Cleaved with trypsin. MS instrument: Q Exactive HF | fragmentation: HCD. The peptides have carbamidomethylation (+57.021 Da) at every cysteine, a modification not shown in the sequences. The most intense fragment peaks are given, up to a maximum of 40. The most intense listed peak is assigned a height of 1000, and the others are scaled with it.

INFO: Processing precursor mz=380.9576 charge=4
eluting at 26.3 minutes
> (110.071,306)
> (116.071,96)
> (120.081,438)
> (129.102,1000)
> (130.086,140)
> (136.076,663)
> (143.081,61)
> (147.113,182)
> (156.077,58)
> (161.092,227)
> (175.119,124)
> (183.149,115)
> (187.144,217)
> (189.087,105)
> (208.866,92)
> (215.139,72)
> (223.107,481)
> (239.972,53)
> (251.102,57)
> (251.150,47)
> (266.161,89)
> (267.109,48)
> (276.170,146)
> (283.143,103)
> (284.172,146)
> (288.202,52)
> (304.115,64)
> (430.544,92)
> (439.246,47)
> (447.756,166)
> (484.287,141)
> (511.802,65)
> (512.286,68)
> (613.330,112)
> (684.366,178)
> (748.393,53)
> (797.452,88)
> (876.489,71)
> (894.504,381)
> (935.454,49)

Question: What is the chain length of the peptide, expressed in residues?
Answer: Number of residues: 13.

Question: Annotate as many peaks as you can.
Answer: y1 +K (147.113) | y2 +H (284.172) | y4 +SL (484.287) | y5 +E (613.330) | y6 +A (684.366) | y7 +L (797.452) | y8 +P (894.504) | y8^2+ (447.756) | y9^2+ +K (511.802) | b2 +TS (189.087) | y1-H2O (129.102) | y1-NH3 (130.086) | y2-H2O (266.161) | y8-H2O (876.489) | y8-NH3^2+ (439.246) | a2 (161.092) | int SY-CO (223.107) | int SY (251.102) | int LH (251.150) | int FK (276.170) | imm. H (110.071) | imm. F (120.081) | imm. Y (136.076)

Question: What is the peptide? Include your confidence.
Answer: TSYFKPLAESLHK
Reliability: secure

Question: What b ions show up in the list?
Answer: b2.

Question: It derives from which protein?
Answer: Methyltransferase domain-containing protein (pdam_00023911, A0A3M6TZ15, Pocillopora damicornis), residues 100 to 112; it is shared, with other genes numbering 3.

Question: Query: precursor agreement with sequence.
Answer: From the calculated m/z, 380.9581, an error of -1.4 ppm follows.

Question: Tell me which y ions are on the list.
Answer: y1, y2, y4, y5, y6, y7, y8 and y9.